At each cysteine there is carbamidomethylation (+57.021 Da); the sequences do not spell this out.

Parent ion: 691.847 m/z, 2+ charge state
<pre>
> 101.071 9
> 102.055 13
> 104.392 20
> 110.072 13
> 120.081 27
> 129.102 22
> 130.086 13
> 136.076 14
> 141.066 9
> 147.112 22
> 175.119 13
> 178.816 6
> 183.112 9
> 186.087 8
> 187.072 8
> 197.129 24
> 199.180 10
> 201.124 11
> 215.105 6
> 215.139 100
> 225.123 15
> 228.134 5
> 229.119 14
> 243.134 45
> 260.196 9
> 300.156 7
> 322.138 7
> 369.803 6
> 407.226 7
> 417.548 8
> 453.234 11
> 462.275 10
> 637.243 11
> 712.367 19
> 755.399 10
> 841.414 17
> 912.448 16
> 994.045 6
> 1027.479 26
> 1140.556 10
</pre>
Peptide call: ELLDAESYAMIK
ID confidence: 99%
Calculated monoisotopic mass: 1381.6799 Da
Intensity explained: 66%
Cleavages seen: 8 of 11
Protein's organism: Bordetella bronchiseptica
Precursor neutral mass: 1381.679 Da
Residues the ladder does not order: E1-L2, S7-Y8, A9-M10
Annotated peaks: 102.055 is a1; 129.102 is y1-H2O; 130.086 is y1-NH3; 136.076 is imm(Y); 147.112 is y1; 187.072 is internal-DA; 201.124 is internal-LD-CO; 215.139 is a2; 225.123 is b2-H2O; 229.119 is internal-LD; 243.134 is b2; 260.196 is y2; 300.156 is internal-LDA; 322.138 is internal-SYA; 453.234 is b4-H2O; 462.275 is y4; 712.367 is y6; 841.414 is y7; 912.448 is y8; 1027.479 is y9; 1140.556 is y10

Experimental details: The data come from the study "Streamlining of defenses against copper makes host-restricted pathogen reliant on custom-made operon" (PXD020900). Biological source: Bordetella bronchiseptica. The study examines how Bordetella species cope with copper excess. Bacteria grown in Stainer-Scholte medium with or without 2 mM CuSO4 were analysed by shotgun proteomics of soluble and insoluble fractions to find copper-induced proteins. The sample: material: cells; medium: Stainer-Scholte medium. Cleaved with trypsin. MS instrument: Q Exactive.